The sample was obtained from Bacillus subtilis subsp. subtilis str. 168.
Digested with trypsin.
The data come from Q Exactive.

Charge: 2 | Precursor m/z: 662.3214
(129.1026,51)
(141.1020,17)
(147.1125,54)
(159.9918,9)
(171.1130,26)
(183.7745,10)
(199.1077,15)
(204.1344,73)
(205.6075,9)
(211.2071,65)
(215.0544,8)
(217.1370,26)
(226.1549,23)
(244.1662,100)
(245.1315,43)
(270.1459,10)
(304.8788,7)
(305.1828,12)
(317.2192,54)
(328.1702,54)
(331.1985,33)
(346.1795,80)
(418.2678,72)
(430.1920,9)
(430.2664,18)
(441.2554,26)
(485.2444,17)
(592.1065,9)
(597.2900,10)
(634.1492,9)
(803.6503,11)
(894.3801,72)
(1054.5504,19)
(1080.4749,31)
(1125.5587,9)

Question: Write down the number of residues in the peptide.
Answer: Its length is 11 residues.

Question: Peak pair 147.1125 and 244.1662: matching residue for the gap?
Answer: Gap 97.0537: proline (P), residue mass 97.0528.

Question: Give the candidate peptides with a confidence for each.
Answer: NRVDYMDVSPK
How sure: very strong, 99%

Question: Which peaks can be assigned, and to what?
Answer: y1-H2O+ 129.1026, y1+ 147.1125, y2-H2O+ 226.1549, y2+ 244.1662, y3+ 331.1985, y4+ 430.2664, b4+ 485.2444, b7+ 894.3801, b9+ 1080.4749

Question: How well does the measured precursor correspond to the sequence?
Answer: The expected m/z is 662.3217, making the error -0.5 ppm.

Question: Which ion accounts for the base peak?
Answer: Ion: y2+. m/z: 244.1662. Corresponds to the last 2 residues (PK), charge 1+.